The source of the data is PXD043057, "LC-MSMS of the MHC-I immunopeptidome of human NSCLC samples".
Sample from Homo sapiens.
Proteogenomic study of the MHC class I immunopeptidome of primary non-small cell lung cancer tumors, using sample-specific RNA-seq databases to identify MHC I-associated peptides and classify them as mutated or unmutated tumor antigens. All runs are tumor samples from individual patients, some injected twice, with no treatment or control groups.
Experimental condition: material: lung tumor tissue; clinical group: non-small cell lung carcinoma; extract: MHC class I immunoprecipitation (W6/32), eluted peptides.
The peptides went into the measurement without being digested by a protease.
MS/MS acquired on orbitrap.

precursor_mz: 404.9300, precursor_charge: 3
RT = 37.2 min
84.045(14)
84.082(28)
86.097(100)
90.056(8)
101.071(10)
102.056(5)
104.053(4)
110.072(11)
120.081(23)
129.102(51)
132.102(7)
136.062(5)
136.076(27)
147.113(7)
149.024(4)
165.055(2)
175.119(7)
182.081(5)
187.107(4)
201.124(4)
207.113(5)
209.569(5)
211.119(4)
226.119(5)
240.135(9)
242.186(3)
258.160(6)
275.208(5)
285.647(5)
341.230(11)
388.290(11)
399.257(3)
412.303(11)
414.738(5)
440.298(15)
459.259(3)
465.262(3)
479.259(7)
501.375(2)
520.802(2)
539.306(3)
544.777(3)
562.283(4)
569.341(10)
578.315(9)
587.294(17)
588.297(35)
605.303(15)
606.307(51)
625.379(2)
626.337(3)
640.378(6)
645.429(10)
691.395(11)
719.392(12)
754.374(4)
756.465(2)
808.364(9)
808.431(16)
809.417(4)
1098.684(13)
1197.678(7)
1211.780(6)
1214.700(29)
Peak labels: {"immonium L/I": 86.097, "y1-H2O": 129.102, "immonium K-NH3": 84.082, "b4": 440.298, "immonium Q-NH3": 84.045, "a4": 412.303, "b3": 341.230, "y3": 388.290, "y6": 645.429, "immonium Q": 101.071, "y1": 147.113, "y2": 275.208, "b2-NH3": 211.119, "p-NH3+++": 399.257, "b6": 625.379, "y4": 501.375, "y7-NH3": 756.465}
Peptide candidates: {"ARLVQGSILKK": 0.99}
Formula: C54H101N17O14
Monoisotopic mass: 1211.7714 Da
Backbone bonds with an ion: 8 of 10
Precursor neutral mass: 1211.768 Da
Residues whose order the peaks leave open: A1-L3